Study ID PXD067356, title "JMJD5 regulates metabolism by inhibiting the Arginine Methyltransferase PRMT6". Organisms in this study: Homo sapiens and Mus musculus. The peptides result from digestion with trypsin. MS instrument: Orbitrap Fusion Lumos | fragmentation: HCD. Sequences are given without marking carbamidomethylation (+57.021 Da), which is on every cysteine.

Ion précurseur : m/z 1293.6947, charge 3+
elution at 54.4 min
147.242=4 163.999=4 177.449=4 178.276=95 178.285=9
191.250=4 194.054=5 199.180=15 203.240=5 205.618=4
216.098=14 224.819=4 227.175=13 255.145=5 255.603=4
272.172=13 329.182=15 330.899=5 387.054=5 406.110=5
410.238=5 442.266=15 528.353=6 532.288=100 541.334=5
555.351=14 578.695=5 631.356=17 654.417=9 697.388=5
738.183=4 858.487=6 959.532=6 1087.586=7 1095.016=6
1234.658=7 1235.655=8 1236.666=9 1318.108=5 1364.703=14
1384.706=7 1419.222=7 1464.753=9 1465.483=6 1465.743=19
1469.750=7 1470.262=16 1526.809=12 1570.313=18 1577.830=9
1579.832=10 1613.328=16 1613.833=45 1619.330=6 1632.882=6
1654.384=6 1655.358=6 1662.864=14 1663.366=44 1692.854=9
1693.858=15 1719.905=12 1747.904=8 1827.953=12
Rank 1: LISQIVSSITASLRFDGALN(+0.98)VDLTEFQTNLVPYPR (0.70); something unlisted (0.30)
Measured neutral mass: 3878.062 Da
Fragment ions: y4+ = 532.288 | y29++ 13C = 1613.833 | y30++ 13C = 1663.366 | y5+ = 631.356 | y26++ 13C = 1470.262 | y29++ = 1613.328 | b4+ = 442.266 | int ISQ = 329.182 | y14+ 13C = 1693.858 | a2+ = 199.180 | y30++ = 1662.864 | b5+ = 555.351 | y2+ = 272.172 | b2+ = 227.175 | y14+ = 1692.854 | b6+ = 654.417 | y13+ = 1577.830 | y10+ 13C2 = 1236.666 | y12+ = 1464.753 | y10+ 13C = 1235.655 | y9+ = 1087.586 | y26++ = 1469.750 | y25++ = 1419.222 | y10+ = 1234.658 | y8+ = 959.532 | y7+ = 858.487 | y2-NH3+ = 255.145